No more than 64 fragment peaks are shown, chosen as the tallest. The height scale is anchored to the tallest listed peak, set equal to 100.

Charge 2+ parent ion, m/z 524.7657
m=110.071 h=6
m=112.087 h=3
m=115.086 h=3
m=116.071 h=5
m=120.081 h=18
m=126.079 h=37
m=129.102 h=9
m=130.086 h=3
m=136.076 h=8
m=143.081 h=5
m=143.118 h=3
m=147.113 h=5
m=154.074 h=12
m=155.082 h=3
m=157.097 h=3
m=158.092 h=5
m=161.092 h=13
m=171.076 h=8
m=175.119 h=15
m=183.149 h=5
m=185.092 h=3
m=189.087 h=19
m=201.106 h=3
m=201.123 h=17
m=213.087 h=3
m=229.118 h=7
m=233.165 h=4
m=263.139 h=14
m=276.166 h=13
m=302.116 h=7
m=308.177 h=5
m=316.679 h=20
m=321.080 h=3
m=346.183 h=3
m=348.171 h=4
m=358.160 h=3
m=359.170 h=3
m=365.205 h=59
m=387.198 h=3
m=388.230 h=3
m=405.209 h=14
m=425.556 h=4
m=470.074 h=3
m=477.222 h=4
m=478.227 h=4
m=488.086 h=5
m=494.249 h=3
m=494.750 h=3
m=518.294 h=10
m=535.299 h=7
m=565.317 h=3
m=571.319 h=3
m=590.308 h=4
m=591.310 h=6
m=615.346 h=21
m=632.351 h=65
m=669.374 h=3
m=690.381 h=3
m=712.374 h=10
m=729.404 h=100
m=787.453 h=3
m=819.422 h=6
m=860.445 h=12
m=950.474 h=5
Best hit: TSMPPFNVR
Estimated probability: 99%
Lower-ranked matches: -
Modified residues: none | Monoisotopic mass: 1047.5172 Da | Mass error: -0.3 ppm | Protein match: carbonic anhydrase (CA14, A0AAA9SVP0) | Species: Bos taurus | Measured neutral mass: 1047.517 Da
Fragment annotation:
m=110.071 h=6 [unknown]
m=112.087 h=3 [immonium R-NH3]
m=115.086 h=3 [unknown]
m=116.071 h=5 [unknown]
m=120.081 h=18 [immonium F]
m=126.079 h=37 [unknown]
m=129.102 h=9 [unknown]
m=130.086 h=3 [unknown]
m=136.076 h=8 [unknown]
m=143.081 h=5 [unknown]
m=143.118 h=3 [unknown]
m=147.113 h=5 [unknown]
m=154.074 h=12 [unknown]
m=155.082 h=3 [unknown]
m=157.097 h=3 [unknown]
m=158.092 h=5 [y1-NH3]
m=161.092 h=13 [a2]
m=171.076 h=8 [b2-H2O]
m=175.119 h=15 [y1]
m=183.149 h=5 [unknown]
m=185.092 h=3 [unknown]
m=189.087 h=19 [b2]
m=201.106 h=3 [unknown]
m=201.123 h=17 [unknown]
m=213.087 h=3 [unknown]
m=229.118 h=7 [unknown]
m=233.165 h=4 [unknown]
m=263.139 h=14 [unknown]
m=276.166 h=13 [unknown]
m=302.116 h=7 [b3-H2O]
m=308.177 h=5 [unknown]
m=316.679 h=20 [y5++]
m=321.080 h=3 [unknown]
m=346.183 h=3 [unknown]
m=348.171 h=4 [unknown]
m=358.160 h=3 [unknown]
m=359.170 h=3 [int(PFN)]
m=365.205 h=59 [y6++]
m=387.198 h=3 [unknown]
m=388.230 h=3 [y3]
m=405.209 h=14 [unknown]
m=425.556 h=4 [unknown]
m=470.074 h=3 [unknown]
m=477.222 h=4 [unknown]
m=478.227 h=4 [unknown]
m=488.086 h=5 [unknown]
m=494.249 h=3 [unknown]
m=494.750 h=3 [unknown]
m=518.294 h=10 [unknown]
m=535.299 h=7 [y4]
m=565.317 h=3 [unknown]
m=571.319 h=3 [unknown]
m=590.308 h=4 [unknown]
m=591.310 h=6 [unknown]
m=615.346 h=21 [unknown]
m=632.351 h=65 [y5]
m=669.374 h=3 [unknown]
m=690.381 h=3 [unknown]
m=712.374 h=10 [y6-NH3]
m=729.404 h=100 [y6]
m=787.453 h=3 [unknown]
m=819.422 h=6 [unknown]
m=860.445 h=12 [y7]
m=950.474 h=5 [unknown]
Probable second peptide in the scan: DIEVIMGGGR, charge 2, m/z 523.77; its peaks: b2 (229.12) | y4 (346.18) | b3 (358.16) | y5 (477.22) | y6 (590.31)

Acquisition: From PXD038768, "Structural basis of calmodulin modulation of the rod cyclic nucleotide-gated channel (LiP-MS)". Material from Bos taurus was analysed. Sample conditions: material: rod outer segment membranes. Enzymatic digestion was performed using trypsin. Note that the data were acquired on Orbitrap Exploris 480 with HCD fragmentation.